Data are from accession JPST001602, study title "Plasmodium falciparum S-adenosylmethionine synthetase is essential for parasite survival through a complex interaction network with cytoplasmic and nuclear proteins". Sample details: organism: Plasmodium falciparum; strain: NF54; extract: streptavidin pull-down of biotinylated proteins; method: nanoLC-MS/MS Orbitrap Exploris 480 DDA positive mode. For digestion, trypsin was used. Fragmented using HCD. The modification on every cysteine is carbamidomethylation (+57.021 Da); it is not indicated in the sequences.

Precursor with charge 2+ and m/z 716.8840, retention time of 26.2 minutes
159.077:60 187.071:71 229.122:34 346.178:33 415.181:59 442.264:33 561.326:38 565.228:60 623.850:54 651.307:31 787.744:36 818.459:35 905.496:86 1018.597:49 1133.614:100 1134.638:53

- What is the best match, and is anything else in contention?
  DAIDLSEKLEATK (0.99)

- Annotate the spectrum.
  a2 at 159.077, b2 at 187.071, b4 at 415.181, internal-KLEA at 442.264, y5 at 561.326, y11^2+ at 623.850, y7 at 818.459, y8 at 905.496, y9 at 1018.597, y10 at 1133.614

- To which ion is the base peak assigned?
  That peak, m/z 1133.614, is y10: the last 10 residues (DLSEKLEATK), charge 1+.